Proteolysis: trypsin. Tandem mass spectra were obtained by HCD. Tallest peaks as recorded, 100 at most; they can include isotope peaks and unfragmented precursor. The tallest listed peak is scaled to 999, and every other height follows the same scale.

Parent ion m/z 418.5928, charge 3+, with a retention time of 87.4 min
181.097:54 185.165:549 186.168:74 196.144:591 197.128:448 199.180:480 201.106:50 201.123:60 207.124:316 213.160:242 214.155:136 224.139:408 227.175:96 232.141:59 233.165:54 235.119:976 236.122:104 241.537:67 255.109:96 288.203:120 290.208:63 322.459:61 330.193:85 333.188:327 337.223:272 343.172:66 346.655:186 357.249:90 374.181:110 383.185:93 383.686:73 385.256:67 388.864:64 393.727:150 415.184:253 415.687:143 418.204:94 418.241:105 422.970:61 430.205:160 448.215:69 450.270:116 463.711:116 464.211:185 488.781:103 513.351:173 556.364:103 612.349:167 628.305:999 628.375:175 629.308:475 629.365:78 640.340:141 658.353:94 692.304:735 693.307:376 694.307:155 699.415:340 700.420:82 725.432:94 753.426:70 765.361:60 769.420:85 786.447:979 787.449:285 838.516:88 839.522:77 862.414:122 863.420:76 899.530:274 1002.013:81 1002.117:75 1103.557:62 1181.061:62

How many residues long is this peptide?
Residues: 11.

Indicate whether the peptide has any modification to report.
No, none to report.

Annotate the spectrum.
y(3) 357.249 | y(4) 513.351 | y(5) 628.375 | y(6) 699.415 | y(7) 786.447 | y(7)²⁺ 393.727 | y(8) 899.530 | y(8)²⁺ 450.270 | y(7)-NH3 769.420 | b(2)-H2O 224.139 | b(3)-H2O 337.223 | b(9)-H2O²⁺ 488.781 | a(2) 214.155 | internal-ADR 343.172 | internal-SADR 430.205 | y(6) iso1 700.420 | y(7) iso1 787.449

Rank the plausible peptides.
QIILSADRPIK
Confidence: high, 99%